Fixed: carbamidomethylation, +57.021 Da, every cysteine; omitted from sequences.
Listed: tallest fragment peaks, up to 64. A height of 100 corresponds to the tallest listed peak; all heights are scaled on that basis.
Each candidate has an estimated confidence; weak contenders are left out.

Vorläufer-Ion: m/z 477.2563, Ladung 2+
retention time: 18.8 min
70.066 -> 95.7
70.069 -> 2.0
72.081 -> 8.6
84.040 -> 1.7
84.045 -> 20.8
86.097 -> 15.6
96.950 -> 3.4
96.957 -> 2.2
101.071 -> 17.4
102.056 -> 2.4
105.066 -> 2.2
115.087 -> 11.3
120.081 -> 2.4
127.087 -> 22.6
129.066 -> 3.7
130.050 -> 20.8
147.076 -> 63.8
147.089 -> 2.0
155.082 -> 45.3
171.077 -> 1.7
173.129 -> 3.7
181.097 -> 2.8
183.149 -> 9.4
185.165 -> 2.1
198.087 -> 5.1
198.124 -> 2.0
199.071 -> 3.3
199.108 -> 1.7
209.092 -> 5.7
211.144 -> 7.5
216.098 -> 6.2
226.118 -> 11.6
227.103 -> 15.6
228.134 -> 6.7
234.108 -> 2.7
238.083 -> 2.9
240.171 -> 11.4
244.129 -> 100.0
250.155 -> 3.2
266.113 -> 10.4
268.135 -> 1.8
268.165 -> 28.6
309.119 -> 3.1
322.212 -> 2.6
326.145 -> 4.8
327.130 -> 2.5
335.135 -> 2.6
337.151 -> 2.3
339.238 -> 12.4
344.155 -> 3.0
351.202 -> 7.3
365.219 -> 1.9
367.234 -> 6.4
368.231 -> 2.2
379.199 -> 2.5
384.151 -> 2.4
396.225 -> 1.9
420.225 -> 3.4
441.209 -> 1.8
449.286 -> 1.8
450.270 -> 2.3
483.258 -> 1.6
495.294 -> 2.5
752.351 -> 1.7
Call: GPLVQPQSQ
Posterior probability: 0.65
Alternatives: GPLVQSQPQ 0.10
Neutral mass: 952.498 Da
Annotated peaks for the first candidate: 70.07 is immonium P, 72.08 is immonium V, 84.05 is immonium Q-NH3, 86.10 is immonium L/I, 101.07 is immonium Q, 127.09 is a2, 129.07 is y1-H2O, 130.05 is y1-NH3, 147.08 is y1, 155.08 is b2, 183.15 is PL-CO internal, 198.12 is QP-CO internal, 211.14 is PL internal, 216.10 is y2-H2O, 226.12 is QP internal, 228.13 is VQ internal, 234.11 is y2, 240.17 is a3, 250.16 is b3-H2O, 268.17 is b3, 339.24 is a4, 344.16 is y3-H2O, 367.23 is b4, 441.21 is y4-H2O, 495.29 is b5

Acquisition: The peptides come from proteins digested with trypsin. The fragments were produced by HCD.